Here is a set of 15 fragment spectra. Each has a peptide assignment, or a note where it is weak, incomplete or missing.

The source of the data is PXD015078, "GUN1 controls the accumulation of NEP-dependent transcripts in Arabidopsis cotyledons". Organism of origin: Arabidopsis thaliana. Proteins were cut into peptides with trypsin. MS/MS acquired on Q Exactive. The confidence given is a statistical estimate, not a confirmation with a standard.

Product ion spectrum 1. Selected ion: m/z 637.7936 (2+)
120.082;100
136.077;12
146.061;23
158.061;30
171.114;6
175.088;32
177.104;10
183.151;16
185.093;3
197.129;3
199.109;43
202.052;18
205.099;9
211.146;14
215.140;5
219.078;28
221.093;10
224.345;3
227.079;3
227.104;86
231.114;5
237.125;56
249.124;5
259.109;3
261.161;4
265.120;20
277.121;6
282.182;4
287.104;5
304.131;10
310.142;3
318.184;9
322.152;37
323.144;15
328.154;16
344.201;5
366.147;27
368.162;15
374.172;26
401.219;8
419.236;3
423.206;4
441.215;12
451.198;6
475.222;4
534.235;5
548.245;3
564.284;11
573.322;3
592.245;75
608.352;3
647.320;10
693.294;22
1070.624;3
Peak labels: no assignments
Call: unknown

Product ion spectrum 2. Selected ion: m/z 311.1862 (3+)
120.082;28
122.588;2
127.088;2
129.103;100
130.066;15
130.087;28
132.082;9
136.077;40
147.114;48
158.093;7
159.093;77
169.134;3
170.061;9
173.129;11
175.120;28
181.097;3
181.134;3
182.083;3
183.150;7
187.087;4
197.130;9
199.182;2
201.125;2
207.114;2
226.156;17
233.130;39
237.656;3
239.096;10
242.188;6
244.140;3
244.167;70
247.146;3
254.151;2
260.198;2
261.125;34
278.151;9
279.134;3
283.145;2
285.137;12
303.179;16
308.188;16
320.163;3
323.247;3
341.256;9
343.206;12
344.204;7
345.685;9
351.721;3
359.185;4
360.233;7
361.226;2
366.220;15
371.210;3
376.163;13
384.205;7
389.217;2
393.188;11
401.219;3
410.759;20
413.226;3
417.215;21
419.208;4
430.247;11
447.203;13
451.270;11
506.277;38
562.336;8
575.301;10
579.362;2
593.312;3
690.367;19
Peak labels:
122.588	y(2) 2+
129.103	y(1)-H2O
130.087	y(1)-NH3
136.077	immonium Y
147.114	y(1)
159.093	immonium W
207.114	y(3)-NH3 2+
226.156	y(2)-H2O
242.188	b(2)
244.167	y(2)
345.685	y(5) 2+
401.219	y(6)-NH3 2+
413.226	y(3)-NH3
430.247	y(3)
447.203	PYW internal
575.301	y(4)-H2O
593.312	y(4)
690.367	y(5)
Call: LKPYWPK [0.85] or none of these [0.15]
Error: +4.3 ppm

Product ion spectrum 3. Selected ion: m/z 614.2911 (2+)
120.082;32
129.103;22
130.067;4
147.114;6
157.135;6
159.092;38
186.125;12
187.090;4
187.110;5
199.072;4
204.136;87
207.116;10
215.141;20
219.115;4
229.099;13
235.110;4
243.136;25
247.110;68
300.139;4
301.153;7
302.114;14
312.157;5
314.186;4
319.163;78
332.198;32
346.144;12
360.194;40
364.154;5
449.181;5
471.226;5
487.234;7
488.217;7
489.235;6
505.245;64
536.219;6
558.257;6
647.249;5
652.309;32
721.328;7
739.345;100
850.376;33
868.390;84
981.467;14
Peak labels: no assignments
Call: unidentified

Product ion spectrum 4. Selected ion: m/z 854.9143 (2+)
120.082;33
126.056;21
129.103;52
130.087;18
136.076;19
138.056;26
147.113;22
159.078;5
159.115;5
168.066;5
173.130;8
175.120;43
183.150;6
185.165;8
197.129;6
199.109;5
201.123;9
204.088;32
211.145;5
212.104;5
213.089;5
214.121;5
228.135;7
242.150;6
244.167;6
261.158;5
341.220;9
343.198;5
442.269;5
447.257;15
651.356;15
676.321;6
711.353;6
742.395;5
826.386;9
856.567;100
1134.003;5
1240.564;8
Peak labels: no assignments
Call: no confident match

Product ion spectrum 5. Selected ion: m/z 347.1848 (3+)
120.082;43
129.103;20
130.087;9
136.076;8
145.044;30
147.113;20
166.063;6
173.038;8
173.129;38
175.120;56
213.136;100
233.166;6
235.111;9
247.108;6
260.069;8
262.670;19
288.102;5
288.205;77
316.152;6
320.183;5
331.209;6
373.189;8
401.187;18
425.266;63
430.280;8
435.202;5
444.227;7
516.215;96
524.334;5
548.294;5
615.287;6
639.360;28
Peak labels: no assignments
Call: no confident match

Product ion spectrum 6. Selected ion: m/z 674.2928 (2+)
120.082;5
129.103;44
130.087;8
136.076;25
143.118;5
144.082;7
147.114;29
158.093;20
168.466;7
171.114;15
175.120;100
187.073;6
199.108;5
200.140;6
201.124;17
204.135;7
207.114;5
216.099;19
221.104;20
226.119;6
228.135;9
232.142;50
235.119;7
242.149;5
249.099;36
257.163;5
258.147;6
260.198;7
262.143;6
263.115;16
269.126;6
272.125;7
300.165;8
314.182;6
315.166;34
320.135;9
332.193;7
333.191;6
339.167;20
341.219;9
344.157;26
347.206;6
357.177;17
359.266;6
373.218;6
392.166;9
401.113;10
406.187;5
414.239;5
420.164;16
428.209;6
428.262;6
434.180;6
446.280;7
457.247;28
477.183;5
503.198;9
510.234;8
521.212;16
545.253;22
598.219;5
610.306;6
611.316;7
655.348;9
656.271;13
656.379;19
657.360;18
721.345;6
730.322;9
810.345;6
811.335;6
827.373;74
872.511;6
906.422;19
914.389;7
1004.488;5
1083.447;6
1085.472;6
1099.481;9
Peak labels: no assignments
Call: unidentified

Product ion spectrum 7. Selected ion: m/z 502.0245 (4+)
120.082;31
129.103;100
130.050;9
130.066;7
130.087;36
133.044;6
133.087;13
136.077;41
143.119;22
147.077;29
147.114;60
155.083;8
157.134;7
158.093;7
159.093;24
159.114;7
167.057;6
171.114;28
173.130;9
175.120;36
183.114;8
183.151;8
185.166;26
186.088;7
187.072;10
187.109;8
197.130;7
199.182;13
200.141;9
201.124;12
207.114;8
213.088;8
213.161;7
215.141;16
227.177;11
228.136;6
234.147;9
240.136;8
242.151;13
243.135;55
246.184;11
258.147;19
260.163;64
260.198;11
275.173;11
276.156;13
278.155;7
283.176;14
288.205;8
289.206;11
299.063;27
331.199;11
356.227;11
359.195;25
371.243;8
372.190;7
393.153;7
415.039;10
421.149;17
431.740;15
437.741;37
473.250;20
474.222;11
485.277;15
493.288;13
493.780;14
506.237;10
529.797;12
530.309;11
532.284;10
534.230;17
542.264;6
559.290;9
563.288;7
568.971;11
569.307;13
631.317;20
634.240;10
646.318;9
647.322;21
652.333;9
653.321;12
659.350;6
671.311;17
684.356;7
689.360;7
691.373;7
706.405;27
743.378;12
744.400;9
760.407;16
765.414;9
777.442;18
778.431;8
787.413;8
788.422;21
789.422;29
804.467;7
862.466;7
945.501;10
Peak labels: no assignments
Call: not identified

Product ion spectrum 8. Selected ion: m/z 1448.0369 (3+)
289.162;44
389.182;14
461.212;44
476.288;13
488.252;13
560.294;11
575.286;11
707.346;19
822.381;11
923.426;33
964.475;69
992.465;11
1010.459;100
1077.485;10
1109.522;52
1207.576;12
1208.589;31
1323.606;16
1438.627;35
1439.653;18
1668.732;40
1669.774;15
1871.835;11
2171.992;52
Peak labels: no assignments
Call: no peptide assigned

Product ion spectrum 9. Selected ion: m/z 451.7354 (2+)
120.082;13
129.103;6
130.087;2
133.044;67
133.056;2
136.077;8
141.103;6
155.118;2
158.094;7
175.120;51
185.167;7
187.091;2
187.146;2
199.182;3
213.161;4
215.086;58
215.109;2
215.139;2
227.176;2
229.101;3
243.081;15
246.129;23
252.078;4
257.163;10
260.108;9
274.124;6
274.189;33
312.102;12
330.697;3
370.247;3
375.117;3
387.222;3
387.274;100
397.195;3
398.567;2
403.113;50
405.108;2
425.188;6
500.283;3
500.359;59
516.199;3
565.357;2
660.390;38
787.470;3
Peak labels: no assignments
Call: no peptide assigned

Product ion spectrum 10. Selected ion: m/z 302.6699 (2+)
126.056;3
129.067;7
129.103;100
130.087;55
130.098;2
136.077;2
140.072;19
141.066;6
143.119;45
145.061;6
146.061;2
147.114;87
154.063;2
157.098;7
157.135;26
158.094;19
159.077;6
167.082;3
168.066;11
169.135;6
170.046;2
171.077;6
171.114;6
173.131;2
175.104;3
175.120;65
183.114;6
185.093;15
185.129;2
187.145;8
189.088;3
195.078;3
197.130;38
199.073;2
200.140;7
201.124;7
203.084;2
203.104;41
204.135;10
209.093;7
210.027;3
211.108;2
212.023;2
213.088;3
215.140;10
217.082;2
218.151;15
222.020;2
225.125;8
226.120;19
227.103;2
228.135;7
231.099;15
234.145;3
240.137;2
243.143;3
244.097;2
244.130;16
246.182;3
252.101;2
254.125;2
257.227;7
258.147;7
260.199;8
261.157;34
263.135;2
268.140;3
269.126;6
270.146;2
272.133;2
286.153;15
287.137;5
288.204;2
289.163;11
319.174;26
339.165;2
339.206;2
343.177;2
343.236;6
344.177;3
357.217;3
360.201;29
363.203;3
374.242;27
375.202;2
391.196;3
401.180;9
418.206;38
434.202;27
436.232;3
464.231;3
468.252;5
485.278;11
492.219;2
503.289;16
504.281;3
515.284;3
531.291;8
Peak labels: no assignments
Call: not identified

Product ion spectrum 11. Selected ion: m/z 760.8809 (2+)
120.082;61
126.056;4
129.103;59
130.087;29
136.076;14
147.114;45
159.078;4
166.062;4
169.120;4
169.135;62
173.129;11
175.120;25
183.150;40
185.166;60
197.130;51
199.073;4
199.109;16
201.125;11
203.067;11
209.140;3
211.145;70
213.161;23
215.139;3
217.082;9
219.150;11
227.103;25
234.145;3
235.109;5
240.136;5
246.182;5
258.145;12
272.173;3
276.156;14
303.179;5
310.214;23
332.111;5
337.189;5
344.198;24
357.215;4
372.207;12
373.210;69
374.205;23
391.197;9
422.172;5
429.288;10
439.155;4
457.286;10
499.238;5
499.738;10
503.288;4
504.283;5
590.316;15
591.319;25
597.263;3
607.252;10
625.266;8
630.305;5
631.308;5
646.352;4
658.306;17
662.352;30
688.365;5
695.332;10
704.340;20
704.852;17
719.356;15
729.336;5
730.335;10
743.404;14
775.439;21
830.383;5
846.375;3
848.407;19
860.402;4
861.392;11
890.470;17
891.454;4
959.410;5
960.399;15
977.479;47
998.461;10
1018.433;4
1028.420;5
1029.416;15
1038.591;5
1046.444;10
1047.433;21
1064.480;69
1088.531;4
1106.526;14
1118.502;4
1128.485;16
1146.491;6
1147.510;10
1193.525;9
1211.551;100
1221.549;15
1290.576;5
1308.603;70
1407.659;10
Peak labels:
175.120	y(1)
185.166	a(2)
213.161	b(2)
332.111	SDE internal
391.197	y(3)
504.283	y(4)
591.319	y(5)
631.308	b(6)
662.352	y(6)
695.332	y(13)-H2O 2+
704.340	y(13) 2+
775.439	y(7)
890.470	y(8)
1088.531	y(10)-H2O
1106.526	y(10)
1290.576	y(12)-H2O
1308.603	y(12)
1407.659	y(13)
Call: LVSDESDLASLSER [0.99]
Error: +7.0 ppm
Probable second peptide in the scan: LPVFSEEESEQVK, charge 2, m/z 760.88; its peaks: y(1) 147.114, b(2) 211.145, y(2) 246.182, b(3) 310.214, b(4) 457.286, y(4) 503.288, y(5) 590.316, y(7) 848.407, y(9) 1064.480, y(10) 1211.551

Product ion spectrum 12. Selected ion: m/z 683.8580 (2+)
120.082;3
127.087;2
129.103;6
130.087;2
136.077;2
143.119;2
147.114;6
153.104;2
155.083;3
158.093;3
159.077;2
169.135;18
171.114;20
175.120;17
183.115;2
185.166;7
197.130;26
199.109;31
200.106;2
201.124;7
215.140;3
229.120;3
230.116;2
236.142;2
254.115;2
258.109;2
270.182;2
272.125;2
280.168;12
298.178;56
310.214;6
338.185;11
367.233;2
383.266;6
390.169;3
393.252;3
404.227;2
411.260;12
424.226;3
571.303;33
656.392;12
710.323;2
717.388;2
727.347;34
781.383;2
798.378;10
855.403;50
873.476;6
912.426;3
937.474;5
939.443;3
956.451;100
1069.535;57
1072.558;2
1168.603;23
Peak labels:
120.082	immonium F
129.103	y(1)-H2O
130.087	y(1)-NH3
147.114	y(1)
159.077	SA internal
183.115	b(2)-H2O
197.130	LT-H2O internal
201.124	b(2)
215.140	LT internal
270.182	a(3)
280.168	b(3)-H2O
298.178	b(3)
383.266	a(4)
393.252	b(4)-H2O
411.260	b(4)
855.403	y(8)
956.451	y(9)
1069.535	y(10)
Call: ISPLTFSAGNTMK [0.80] or none of these [0.20]

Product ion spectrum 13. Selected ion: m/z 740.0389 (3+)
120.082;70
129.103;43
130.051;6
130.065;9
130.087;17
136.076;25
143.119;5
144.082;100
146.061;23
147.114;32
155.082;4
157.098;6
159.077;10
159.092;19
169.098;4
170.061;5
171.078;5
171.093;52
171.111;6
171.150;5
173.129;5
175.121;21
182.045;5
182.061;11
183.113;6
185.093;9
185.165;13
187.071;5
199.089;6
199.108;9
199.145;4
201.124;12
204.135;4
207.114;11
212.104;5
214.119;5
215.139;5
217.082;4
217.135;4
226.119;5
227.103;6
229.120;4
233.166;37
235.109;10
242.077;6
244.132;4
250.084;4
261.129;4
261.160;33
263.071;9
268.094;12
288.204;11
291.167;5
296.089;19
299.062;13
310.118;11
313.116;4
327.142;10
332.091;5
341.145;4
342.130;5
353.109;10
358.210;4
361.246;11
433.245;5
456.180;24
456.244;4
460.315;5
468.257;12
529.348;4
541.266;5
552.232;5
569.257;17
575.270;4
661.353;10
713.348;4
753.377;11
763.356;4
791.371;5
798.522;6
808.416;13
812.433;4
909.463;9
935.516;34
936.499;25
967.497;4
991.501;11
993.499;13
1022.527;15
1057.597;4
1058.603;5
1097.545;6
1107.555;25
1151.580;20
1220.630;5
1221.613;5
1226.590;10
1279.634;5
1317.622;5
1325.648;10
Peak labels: no assignments
Call: none found

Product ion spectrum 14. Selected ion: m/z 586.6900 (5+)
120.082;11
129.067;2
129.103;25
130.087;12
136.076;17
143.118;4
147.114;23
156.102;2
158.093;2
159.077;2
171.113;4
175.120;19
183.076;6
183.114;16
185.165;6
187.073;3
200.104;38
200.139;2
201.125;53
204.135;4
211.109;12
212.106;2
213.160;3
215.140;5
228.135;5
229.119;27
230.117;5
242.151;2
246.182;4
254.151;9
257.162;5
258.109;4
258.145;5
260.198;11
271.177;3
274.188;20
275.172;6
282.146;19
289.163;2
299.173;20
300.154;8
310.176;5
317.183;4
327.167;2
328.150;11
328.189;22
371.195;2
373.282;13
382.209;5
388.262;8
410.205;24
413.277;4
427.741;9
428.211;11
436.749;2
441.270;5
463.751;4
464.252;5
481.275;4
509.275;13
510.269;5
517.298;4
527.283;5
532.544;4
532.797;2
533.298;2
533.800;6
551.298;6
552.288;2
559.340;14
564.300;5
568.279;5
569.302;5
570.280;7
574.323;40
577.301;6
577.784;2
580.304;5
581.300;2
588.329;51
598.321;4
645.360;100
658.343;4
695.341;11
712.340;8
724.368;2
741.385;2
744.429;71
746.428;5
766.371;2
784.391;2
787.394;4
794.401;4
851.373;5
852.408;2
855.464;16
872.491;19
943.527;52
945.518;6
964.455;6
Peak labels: no assignments
Call: no confident match

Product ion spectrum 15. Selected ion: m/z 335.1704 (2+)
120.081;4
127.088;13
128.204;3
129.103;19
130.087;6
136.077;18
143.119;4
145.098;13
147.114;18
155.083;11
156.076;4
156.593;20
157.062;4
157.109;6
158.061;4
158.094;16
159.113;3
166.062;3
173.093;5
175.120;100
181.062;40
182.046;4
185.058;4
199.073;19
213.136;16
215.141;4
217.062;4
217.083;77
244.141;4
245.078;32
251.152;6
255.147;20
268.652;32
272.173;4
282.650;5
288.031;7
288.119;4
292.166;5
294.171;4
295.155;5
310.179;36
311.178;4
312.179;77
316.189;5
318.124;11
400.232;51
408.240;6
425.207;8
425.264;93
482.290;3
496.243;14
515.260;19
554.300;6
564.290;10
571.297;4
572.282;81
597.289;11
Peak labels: no assignments
Call: none found